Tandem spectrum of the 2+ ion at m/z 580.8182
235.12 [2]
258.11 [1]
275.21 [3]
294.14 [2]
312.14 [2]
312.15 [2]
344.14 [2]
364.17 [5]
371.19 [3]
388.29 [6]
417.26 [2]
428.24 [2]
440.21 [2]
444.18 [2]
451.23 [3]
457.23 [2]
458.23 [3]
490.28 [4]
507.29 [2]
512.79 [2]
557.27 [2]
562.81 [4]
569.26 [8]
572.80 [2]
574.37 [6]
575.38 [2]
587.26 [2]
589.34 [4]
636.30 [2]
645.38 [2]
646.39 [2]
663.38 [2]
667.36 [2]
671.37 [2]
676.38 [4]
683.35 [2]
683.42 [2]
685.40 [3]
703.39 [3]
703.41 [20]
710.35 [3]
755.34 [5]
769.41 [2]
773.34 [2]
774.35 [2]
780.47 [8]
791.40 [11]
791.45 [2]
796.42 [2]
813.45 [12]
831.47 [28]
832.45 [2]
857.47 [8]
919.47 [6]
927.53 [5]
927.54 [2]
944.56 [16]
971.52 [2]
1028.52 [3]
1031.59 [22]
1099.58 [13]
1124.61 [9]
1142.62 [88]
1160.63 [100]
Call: ESIQEWLKK
Confidence: 99%
Elemental formula: C53H85N13O16; Precursor mass error: -1.6 ppm; Matched intensity: 50%; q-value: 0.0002; Protein: Small ribosomal subunit protein bS16 (rpsP, B8GVS9); Protein positions: 56-64; Organism: Caulobacter vibrioides; Order not fixed by the main ion series: none
Marked peaks:
275.21,y2
371.19,IQE internal
388.29,y3
440.21,b4-H2O
458.23,b4
507.29,y8-H2O^2+
557.27,IQEW internal
569.26,b5-H2O
574.37,y4
587.26,b5
685.40,y5-H2O
703.41,y5
755.34,b6-H2O
831.47,y6
927.53,y7-NH3
944.56,y7
1031.59,y8
1160.63,precursor

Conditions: Sampled organism(s): Caulobacter vibrioides NA1000. Enzymatic digestion was performed using trypsin. Spectra were acquired on timsTOF Pro.